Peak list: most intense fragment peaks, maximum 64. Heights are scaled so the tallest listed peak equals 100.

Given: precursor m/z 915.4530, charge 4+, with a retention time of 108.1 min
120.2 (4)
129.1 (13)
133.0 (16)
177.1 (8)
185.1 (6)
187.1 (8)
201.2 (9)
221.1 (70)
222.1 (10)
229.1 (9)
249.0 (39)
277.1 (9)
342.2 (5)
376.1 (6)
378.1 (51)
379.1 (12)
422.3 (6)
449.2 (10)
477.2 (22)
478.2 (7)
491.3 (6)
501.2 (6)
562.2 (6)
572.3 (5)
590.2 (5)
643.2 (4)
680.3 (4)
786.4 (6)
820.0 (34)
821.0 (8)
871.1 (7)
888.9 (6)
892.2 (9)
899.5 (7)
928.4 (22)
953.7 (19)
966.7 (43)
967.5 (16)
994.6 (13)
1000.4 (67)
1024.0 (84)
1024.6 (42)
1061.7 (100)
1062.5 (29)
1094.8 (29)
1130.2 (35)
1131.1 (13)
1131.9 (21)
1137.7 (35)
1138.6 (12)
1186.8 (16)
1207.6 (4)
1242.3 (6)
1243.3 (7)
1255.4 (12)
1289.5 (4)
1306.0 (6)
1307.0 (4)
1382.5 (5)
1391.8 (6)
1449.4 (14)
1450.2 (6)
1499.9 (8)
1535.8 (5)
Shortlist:
- TFEVLATN(+0.98)GDTHLGGEDFDSRLINYLVEEFKK	0.95
PTMs: deamidation on N8 | Calculated mass: 3657.7839 Da | Mass error: -0.3 ppm | Matched intensity: 71% | Backbone bonds with an ion: 15 of 31 | Precursor neutral mass: 3657.783 Da
Assignments: 120.2 [imm F]; 129.1 [y1-H2O]; 221.1 [a2]; 249.0 [b2]; 378.1 [b3]; 379.1 [b3 isotope]; 422.3 [y3]; 449.2 [a4]; 477.2 [b4]; 478.2 [b4 isotope]; 562.2 [a5]; 572.3 [b5-H2O]; 590.2 [b5]; 643.2 [b6-H2O]; 680.3 [y5]; 820.0 [y13++]; 892.2 [y7]; 928.4 [y24+++]; 953.7 [b18++]; 966.7 [y25+++]; 1000.4 [y26+++]; 1024.0 [y27+++]; 1061.7 [y28+++]; 1094.8 [y29+++]; 1130.2 [y19++]; 1137.7 [y30+++]; 1186.8 [y20++ or y31+++]; 1255.4 [y21++]; 1306.0 [y22++]; 1391.8 [y24++]; 1449.4 [y25++]; 1499.9 [y26++]

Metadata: Proteolysis was carried out with trypsin. The measurements used Orbitrap Fusion as the mass spectrometer and HCD for fragmentation. MS2 resolution: low (0.5 m/z tolerance).